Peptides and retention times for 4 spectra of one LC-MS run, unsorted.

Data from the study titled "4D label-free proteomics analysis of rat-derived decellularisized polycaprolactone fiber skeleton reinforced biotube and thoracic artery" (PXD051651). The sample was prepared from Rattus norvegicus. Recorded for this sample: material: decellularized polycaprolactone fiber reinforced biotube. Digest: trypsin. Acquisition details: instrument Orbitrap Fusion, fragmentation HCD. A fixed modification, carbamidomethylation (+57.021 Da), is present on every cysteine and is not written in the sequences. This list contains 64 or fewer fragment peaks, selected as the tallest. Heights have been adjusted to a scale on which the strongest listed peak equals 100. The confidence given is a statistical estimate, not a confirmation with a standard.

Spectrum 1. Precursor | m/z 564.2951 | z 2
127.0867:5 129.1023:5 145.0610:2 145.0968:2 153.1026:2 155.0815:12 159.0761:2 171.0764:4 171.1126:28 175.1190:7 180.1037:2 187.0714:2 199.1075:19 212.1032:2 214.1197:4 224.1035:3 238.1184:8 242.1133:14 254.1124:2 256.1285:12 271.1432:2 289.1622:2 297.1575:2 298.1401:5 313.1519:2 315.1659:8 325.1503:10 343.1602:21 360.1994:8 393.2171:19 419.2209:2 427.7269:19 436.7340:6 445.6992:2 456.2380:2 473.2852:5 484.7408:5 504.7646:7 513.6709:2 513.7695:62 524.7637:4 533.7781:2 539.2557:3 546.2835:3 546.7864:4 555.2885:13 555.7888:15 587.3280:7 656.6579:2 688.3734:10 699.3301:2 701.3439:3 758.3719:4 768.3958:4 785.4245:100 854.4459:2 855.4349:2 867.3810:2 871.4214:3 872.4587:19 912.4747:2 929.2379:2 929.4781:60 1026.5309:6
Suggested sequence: TPGSPTNLANR (prob. 99%)
What each peak is: internal PG-CO 127.0867; internal GS 145.0610; internal PG 155.0815; a2 171.1126; y1 175.1190; b2 199.1075; internal PGS-H2O 224.1035; b3-H2O 238.1184; internal PGS 242.1133; b3 256.1285; y2 289.1622; internal PTN 313.1519; a4 315.1659; b4-H2O 325.1503; b4 343.1602; y3 360.1994; y7++ 393.2171; y8-H2O++ 427.7269; y8++ 436.7340; y9-H2O++ 456.2380; y4 473.2852; y10-H2O++ 504.7646; y10++ 513.7695; p-H2O++ 555.2885; p-H2O++ isotope 555.7888; y5 587.3280; y6 688.3734; b8 768.3958; y7 785.4245; y8-H2O 854.4459; y8-NH3 855.4349; y8 872.4587; y9 929.4781; y10 1026.5309
Eluted at 11.5 min

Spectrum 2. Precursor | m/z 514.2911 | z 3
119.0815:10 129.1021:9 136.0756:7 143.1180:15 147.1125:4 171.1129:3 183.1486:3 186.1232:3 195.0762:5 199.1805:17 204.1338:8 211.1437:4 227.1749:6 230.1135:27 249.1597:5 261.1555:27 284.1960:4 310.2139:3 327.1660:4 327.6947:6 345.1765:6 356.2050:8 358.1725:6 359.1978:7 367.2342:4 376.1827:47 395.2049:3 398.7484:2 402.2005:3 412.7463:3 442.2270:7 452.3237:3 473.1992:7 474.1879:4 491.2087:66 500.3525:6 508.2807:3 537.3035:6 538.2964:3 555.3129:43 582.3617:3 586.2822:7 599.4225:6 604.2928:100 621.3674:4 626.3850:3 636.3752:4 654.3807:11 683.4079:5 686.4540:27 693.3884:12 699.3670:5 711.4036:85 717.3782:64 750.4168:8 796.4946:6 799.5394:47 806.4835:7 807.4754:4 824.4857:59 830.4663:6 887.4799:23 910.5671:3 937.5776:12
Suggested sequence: KSEPLVGIILDN(deam)GGK (prob. 99%)
What each peak is: y1-H2O 129.1021; internal GI-CO 143.1180; y1 147.1125; internal GI 171.1129; internal PL-CO 183.1486; y2-H2O 186.1232; internal II-CO 199.1805; y2 204.1338; internal PL 211.1437; internal II 227.1749; y3 261.1555; internal GII 284.1960; internal PLV 310.2139; b3-H2O 327.1660; b6++ 327.6947; b3 345.1765; b7++ 356.2050; y4-H2O 358.1725; internal PLVG 367.2342; y4 376.1827; b8++ 412.7463; b4 442.2270; y5-H2O 473.1992; y5 491.2087; b5-H2O 537.3035; b5 555.3129; y6-H2O 586.2822; y6 604.2928; a6 626.3850; b6-H2O 636.3752; b6 654.3807; a7 683.4079; b7-H2O 693.3884; y7-H2O 699.3670; b7 711.4036; y7 717.3782; a8 796.4946; b8-H2O 806.4835; b8 824.4857; y8 830.4663; y9 887.4799; b9 937.5776
Eluted at 64.4 min

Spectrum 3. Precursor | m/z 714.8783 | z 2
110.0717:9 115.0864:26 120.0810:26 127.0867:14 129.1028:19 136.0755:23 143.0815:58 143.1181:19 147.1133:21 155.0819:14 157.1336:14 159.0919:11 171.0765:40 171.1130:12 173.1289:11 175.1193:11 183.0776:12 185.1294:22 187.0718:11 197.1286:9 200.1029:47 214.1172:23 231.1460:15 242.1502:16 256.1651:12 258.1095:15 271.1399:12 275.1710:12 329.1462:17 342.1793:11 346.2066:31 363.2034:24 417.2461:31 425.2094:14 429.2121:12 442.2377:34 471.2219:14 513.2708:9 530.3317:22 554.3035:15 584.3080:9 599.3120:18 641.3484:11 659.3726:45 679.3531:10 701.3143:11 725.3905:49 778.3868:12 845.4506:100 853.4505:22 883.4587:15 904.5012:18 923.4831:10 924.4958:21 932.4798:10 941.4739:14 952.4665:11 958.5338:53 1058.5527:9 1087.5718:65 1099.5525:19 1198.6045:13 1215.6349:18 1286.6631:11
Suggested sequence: AAAQELWELAAQK (prob. 99%)
What each peak is: a2 115.0864; y1-H2O 129.1028; b2 143.0815; y1 147.1133; internal LA-CO 157.1336; W immonium 159.0919; internal LA 185.1294; internal AQ 200.1029; b3 214.1172; internal LAA 256.1651; internal QE 258.1095; internal AAQ 271.1399; y2 275.1710; internal AQE 329.1462; b4 342.1793; y3 346.2066; y4 417.2461; internal ELW 429.2121; b5 471.2219; y5 530.3317; b6 584.3080; y10-H2O++ 599.3120; y6 659.3726; y12++ 679.3531; y7 845.4506; y8 958.5338; y9 1087.5718; y10-NH3 1198.6045; y10 1215.6349; y11 1286.6631
Eluted at 70.8 min

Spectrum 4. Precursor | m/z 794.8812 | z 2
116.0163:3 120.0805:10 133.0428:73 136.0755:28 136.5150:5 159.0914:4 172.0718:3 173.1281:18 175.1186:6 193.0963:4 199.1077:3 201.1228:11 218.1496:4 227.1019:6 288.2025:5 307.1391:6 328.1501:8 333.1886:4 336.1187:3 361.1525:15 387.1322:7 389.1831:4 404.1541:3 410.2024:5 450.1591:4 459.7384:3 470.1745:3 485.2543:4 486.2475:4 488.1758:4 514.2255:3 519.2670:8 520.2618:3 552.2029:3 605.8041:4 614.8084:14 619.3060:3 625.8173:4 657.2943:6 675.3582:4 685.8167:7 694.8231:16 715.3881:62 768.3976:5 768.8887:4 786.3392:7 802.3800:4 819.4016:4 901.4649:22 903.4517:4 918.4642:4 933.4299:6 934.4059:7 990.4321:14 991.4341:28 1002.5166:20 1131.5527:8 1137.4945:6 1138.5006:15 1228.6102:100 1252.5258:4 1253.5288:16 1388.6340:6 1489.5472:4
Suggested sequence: SLCPETWPVWTGR (prob. 99%)
What each peak is: C(cam) immonium 133.0428; W immonium 159.0914; a2 173.1281; y1 175.1186; internal PE-CO 199.1077; b2 201.1228; internal PE 227.1019; internal PET 328.1501; y3 333.1886; b3 361.1525; internal CPE 387.1322; internal PETW 514.2255; y4 519.2670; y10-H2O++ 605.8041; y10++ 614.8084; y11-H2O++ 685.8167; y11++ 694.8231; y6 715.3881; y7 901.4649; y8 1002.5166; y9 1131.5527; y10 1228.6102; y11 1388.6340
Eluted at 76.4 min